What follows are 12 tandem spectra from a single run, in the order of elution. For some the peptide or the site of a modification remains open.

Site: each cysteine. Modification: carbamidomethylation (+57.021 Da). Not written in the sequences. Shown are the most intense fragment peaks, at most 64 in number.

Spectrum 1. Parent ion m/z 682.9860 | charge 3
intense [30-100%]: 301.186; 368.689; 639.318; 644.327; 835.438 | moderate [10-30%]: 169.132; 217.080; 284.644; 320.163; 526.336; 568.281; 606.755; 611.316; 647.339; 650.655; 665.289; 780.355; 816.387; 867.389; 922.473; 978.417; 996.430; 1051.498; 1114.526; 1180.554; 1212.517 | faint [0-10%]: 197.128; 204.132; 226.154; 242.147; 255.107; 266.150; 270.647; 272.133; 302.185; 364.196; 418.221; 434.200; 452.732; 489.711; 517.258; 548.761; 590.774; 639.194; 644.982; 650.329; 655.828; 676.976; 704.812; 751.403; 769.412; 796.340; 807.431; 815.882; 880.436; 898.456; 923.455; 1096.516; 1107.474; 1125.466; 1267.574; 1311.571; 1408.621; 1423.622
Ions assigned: 204.132 -> y_2; 301.186 -> y_3; 526.336 -> y_5; 780.355 -> y_7; 867.389 -> y_8; 434.200 -> y_8^2; 996.430 -> y_9; 1125.466 -> y_10; 1212.517 -> y_11; 606.755 -> y_11^2; 1311.571 -> y_12; 1408.621 -> y_13; 704.812 -> y_13^2; 272.133 -> b_2; 568.281 -> b_5; 284.644 -> b_5^2; 639.318 -> b_6; 320.163 -> b_6^2; 368.689 -> b_7^2; 835.438 -> b_8; 418.221 -> b_8^2; 922.473 -> b_9; 1051.498 -> b_10; 1180.554 -> b_11; 590.774 -> b_11^2; 1267.574 -> b_12; 769.412 -> y_8-H3PO4; 898.456 -> y_9-H3PO4; 978.417 -> y_9-H2O; 489.711 -> y_9-H2O^2; 1107.474 -> y_10-H2O; 1114.526 -> y_11-H3PO4; 655.828 -> y_13-H3PO4^2; 255.107 -> b_2-NH3; 452.732 -> b_9-H2O^2; 517.258 -> b_10-H2O^2; 1423.622 -> b_14-H3PO4; 611.316 -> a_6; 650.329 -> precursor-H3PO4^3; 676.976 -> precursor-H2O^3; 169.132 -> PV-CO internal; 197.128 -> PV internal; 217.080 -> SE internal; 226.154 -> PK internal
Suggested sequence: DRPAQAPVSEESSS[+79.9663]PKPGK
Match confidence: 90%
Alternative assignments: DRPAQAPVSEESS[+79.9663]SPKPGK 10%
The doubt is over which residue is modified.
Formula: C82H136N25O34P | Monoisotopic mass: 2045.9419 Da | Matched intensity: 78%

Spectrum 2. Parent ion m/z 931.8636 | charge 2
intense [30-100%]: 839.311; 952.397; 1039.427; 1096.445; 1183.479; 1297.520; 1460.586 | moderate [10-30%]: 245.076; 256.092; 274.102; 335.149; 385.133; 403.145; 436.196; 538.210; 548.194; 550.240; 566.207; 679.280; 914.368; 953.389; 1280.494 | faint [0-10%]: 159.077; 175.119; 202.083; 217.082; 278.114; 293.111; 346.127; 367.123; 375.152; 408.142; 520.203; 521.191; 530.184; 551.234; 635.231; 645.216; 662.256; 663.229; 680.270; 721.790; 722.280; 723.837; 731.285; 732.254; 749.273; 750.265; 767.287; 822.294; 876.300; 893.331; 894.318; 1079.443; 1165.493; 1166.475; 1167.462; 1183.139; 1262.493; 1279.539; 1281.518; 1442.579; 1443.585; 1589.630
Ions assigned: 175.119 -> y_1; 335.149 -> y_2; 436.196 -> y_3; 550.240 -> y_4; 679.280 -> y_5; 839.311 -> y_6; 952.397 -> y_7; 1039.427 -> y_8; 1096.445 -> y_9; 1183.479 -> y_10; 1297.520 -> y_11; 1460.586 -> y_12; 1589.630 -> y_13; 159.077 -> b_2; 274.102 -> b_3; 403.145 -> b_4; 566.207 -> b_5; 767.287 -> b_7; 662.256 -> y_5-NH3; 1280.494 -> y_11-NH3; 1442.579 -> y_12-H2O; 721.790 -> y_12-H2O^2; 722.280 -> y_12-NH3^2; 256.092 -> b_3-H2O; 385.133 -> b_4-H2O; 548.194 -> b_5-H2O; 663.229 -> b_6-NH3; 749.273 -> b_7-H2O; 893.331 -> b_9-H2O; 375.152 -> a_4; 538.210 -> a_5; 202.083 -> NS internal; 217.082 -> TD internal; 245.076 -> DE internal; 278.114 -> YN internal; 293.111 -> EY internal; 408.142 -> DEY internal
Suggested sequence: GTDEYNSGSICENTCR
Match confidence: 99%
Formula: C71H111N23O32S2 | Monoisotopic mass: 1861.7207 Da | Matched intensity: 84% | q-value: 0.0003

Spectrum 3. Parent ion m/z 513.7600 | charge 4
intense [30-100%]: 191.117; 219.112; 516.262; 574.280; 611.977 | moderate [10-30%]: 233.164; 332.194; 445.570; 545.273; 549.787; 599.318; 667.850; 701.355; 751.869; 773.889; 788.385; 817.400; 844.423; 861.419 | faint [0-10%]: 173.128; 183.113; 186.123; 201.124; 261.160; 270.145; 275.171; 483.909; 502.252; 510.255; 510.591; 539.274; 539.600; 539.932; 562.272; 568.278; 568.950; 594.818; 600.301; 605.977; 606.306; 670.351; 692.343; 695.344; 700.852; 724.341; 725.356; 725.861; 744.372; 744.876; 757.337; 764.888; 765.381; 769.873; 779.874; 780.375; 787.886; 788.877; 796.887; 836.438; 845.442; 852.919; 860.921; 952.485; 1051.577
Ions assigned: 275.171 -> y_2; 549.787 -> y_10^2; 599.318 -> y_11^2; 667.850 -> y_12^2; 445.570 -> y_12^3; 725.356 -> y_13^2; 483.909 -> y_13^3; 773.889 -> y_14^2; 516.262 -> y_14^3; 817.400 -> y_15^2; 545.273 -> y_15^3; 611.977 -> y_17^3; 219.112 -> b_2; 332.194 -> b_3; 860.921 -> b_16^2; 574.280 -> b_16^3; 764.888 -> y_14-H2O^2; 765.381 -> y_14-NH3^2; 191.117 -> a_2; 173.128 -> LS-CO internal; 183.113 -> LS-H2O internal; 186.123 -> GK internal; 201.124 -> LS internal; 233.164 -> FL-CO internal; 261.160 -> FL internal; 725.861 -> y_13^2 M+1; 861.419 -> b_16^2 M+1
Suggested sequence: AFLSSPDHVNRPINGN[+0.9840]GKQ
Match confidence: 50%
Alternative assignments: AFLSSPDHVNRPIN[+0.9840]GNGKQ 40%; AFLSSPDHVN[+0.9840]RPINGNGKQ 5%
The doubt is over which residue is modified.

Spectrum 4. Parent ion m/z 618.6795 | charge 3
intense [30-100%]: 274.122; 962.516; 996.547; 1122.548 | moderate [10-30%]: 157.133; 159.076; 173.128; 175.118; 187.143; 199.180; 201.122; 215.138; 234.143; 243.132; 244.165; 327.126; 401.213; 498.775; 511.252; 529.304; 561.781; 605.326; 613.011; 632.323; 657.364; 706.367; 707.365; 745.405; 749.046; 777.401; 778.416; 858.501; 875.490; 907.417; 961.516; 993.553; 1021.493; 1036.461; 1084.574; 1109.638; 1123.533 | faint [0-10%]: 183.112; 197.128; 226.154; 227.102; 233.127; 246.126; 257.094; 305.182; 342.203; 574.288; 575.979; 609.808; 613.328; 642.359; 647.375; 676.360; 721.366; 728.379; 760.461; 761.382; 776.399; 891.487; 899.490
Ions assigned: 175.118 -> y_1; 401.213 -> y_3; 529.304 -> y_4; 657.364 -> y_5; 899.490 -> y_7; 996.547 -> y_8; 498.775 -> y_8^2; 1109.638 -> y_9; 575.979 -> y_14^3; 226.154 -> b_2; 632.323 -> b_5; 745.405 -> b_6; 1084.574 -> b_9; 728.379 -> b_6-NH3; 613.011 -> precursor-NH3^3
Suggested sequence: KPFCVILPEIQKPER
Match confidence: 99%
Formula: C85H140N22O22S | Monoisotopic mass: 1853.0233 Da | Matched intensity: 25% | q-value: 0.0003

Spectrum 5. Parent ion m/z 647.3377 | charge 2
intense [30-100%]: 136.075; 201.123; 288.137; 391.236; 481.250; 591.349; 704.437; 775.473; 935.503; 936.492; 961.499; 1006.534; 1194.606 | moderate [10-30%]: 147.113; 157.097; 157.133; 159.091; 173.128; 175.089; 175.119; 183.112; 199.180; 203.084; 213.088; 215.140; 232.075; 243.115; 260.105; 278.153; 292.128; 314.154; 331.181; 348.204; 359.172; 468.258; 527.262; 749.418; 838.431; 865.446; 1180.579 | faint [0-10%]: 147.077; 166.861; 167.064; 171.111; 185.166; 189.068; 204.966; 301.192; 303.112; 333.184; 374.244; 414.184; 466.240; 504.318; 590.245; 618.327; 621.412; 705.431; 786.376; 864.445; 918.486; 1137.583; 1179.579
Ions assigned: 147.113 -> y_1; 278.153 -> y_2; 391.236 -> y_3; 504.318 -> y_4; 591.349 -> y_5; 704.437 -> y_6; 775.473 -> y_7; 935.503 -> y_8; 468.258 -> y_8^2; 1006.534 -> y_9; 1137.583 -> y_10; 1194.606 -> y_11; 157.097 -> b_2; 288.137 -> b_3; 359.172 -> b_4; 590.245 -> b_6; 918.486 -> y_8-NH3; 331.181 -> a_4; 173.128 -> IS-CO internal; 175.089 -> MA-CO internal; 183.112 -> IS-H2O internal; 189.068 -> GM internal; 201.123 -> IS internal; 203.084 -> MA internal; 232.075 -> AC internal; 260.105 -> GMA internal; 303.112 -> ACA internal
Suggested sequence: VGMACAISILMK
Match confidence: 99%
Formula: C55H100N14O15S3 | Monoisotopic mass: 1292.6655 Da | Matched intensity: 62% | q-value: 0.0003

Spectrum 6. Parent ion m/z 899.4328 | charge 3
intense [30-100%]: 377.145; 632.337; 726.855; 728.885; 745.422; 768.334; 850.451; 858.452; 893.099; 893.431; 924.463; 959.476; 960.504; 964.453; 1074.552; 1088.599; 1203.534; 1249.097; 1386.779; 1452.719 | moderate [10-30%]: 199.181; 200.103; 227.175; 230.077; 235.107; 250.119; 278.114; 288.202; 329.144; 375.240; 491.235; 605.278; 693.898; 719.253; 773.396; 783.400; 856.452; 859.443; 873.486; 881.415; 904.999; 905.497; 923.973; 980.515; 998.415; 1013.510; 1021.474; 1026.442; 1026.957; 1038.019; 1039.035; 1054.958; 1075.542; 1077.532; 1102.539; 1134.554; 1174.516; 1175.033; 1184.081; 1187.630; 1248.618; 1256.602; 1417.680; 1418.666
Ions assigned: 288.202 -> y_2; 375.240 -> y_3; 632.337 -> y_5; 745.422 -> y_6; 873.486 -> y_7; 960.504 -> y_8; 1074.552 -> y_9; 1187.630 -> y_10; 1417.680 -> y_12; 773.396 -> y_13^2; 858.452 -> y_15^2; 923.973 -> y_16^2; 980.515 -> y_17^2; 1038.019 -> y_18^2; 1102.539 -> y_19^2; 1184.081 -> y_20^2; 1248.618 -> y_21^2; 200.103 -> b_2; 329.144 -> b_3; 856.452 -> y_7-NH3; 719.253 -> b_6-NH3; 893.099 -> precursor-H2O^3; 893.431 -> precursor-NH3^3
Suggested sequence: QAEYEDLMGLKDDLNSQLQESLR selected as M+1
Match confidence: 99%
Formula: C113H183N31O43S | Monoisotopic mass: 2694.2807 Da | Matched intensity: 37% | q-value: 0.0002

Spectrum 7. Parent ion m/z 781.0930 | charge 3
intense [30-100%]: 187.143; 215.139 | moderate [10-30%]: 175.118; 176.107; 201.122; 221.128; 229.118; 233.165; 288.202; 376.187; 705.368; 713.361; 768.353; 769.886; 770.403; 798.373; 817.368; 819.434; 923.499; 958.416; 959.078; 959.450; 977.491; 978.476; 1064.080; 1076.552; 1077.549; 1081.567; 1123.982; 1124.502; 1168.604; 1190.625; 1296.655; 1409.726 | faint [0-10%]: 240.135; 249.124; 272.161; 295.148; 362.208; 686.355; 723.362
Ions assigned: 175.118 -> y_1; 798.373 -> y_7; 1081.567 -> y_10; 1168.604 -> y_11; 1296.655 -> y_12; 1409.726 -> y_13; 705.368 -> y_13^2; 769.886 -> y_14^2; 819.434 -> y_15^2; 215.139 -> b_2; 362.208 -> b_3; 187.143 -> a_2; 201.122 -> LD-CO internal; 229.118 -> LD internal; 376.187 -> FLD internal
Suggested sequence: TLFLDLVELQSGLIQGDHSVR selected as M+1
Match confidence: 99%
Formula: C104H170N28O33 | Monoisotopic mass: 2339.2485 Da | Matched intensity: 49% | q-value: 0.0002

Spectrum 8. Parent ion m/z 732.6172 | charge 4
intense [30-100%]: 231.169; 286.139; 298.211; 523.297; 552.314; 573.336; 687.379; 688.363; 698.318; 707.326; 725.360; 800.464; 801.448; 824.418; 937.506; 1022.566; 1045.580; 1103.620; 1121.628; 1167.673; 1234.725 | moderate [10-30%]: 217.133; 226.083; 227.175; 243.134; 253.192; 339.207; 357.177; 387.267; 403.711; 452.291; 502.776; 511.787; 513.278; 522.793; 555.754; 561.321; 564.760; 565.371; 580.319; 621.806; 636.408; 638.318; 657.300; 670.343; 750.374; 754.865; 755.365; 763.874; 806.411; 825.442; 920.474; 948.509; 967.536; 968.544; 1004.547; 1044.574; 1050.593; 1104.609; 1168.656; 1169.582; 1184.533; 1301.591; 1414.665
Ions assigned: 387.267 -> y_3; 573.336 -> y_5; 688.363 -> y_6; 801.448 -> y_7; 948.509 -> y_8; 1045.580 -> y_9; 523.297 -> y_9^2; 580.319 -> y_10^2; 286.139 -> b_3; 1184.533 -> b_11; 707.326 -> b_13^2; 763.874 -> b_14^2; 670.343 -> y_6-H2O; 698.318 -> b_13-H2O^2; 754.865 -> b_14-H2O^2; 755.365 -> b_14-NH3^2; 357.177 -> IEN internal
Suggested sequence: LGDPAEYAHMVQTIIENPFLN[+0.9840]GEVIR
Match confidence: 80%

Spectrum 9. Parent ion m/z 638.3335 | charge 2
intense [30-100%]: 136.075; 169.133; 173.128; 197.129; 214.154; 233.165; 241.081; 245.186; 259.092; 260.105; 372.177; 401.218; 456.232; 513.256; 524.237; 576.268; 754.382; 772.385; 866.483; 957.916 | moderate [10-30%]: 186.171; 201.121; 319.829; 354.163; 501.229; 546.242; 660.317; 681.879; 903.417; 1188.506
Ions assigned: 245.186 -> y_2; 259.092 -> b_2; 372.177 -> b_3; 576.268 -> b_5; 772.385 -> b_7; 903.417 -> b_8; 241.081 -> b_2-H2O; 354.163 -> b_3-H2O; 501.229 -> b_4-H2O; 754.382 -> b_7-H2O; 401.218 -> FGPV internal
Suggested sequence: EEIFGPVMQIL
Match confidence: 99%
Formula: C59H94N12O17S | Monoisotopic mass: 1274.6581 Da | Matched intensity: 40% | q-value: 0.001

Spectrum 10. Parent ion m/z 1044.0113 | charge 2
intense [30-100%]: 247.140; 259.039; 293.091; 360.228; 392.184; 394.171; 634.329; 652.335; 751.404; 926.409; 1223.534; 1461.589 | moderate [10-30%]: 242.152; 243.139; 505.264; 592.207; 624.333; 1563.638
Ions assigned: 293.091 -> y_2; 926.409 -> y_7; 1223.534 -> y_10; 247.140 -> b_2; 360.228 -> b_3; 652.335 -> b_5; 751.404 -> b_6; 634.329 -> b_5-H2O; 392.184 -> YEV internal; 505.264 -> LYEV internal
Suggested sequence: VFLYEVLPEAPFFLECN
Match confidence: 90%
Formula: C101H143N19O27S | Monoisotopic mass: 2086.0122 Da | Matched intensity: 69% | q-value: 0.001

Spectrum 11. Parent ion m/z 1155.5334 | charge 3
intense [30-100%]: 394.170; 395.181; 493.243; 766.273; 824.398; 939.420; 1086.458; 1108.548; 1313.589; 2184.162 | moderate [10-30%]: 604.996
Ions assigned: 394.170 -> y_3; 493.243 -> y_4; 824.398 -> y_7; 939.420 -> y_8; 1086.458 -> y_9; 1313.589 -> y_11; 766.273 -> b_6
Suggested sequence: ECDDFVSEYEPLLVEILVQVM[+15.9949]DPSFVCSK selected as M+1
Match confidence: 90%
Formula: C153H235N33O52S3 | Monoisotopic mass: 3462.5921 Da | Matched intensity: 73% | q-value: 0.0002

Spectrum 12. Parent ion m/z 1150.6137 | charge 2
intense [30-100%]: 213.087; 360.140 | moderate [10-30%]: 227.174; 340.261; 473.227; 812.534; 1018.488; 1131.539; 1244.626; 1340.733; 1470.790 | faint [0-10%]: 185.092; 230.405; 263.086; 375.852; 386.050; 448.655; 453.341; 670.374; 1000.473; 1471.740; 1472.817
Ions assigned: 263.086 -> y_2; 360.140 -> y_3; 473.227 -> y_4; 227.174 -> b_2; 340.261 -> b_3; 453.341 -> b_4; 812.534 -> b_7; 1470.790 -> b_13; 185.092 -> PD-CO internal; 213.087 -> PD internal
Suggested sequence: ILLLPYVGNELNMIIMLPDE
Match confidence: 90%
Formula: C106H174N22O30S2 | Monoisotopic mass: 2299.2208 Da | Matched intensity: 67% | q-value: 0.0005

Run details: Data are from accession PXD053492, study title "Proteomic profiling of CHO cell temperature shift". Sampled organism(s): Cricetulus griseus. Experimental condition: strain: CHO-K1 (monoclonal antibody producing); material: cells; medium: SFM-II; treatment: temperature shift to 31 °C. Enzyme: trypsin. Setup: Orbitrap Eclipse, HCD.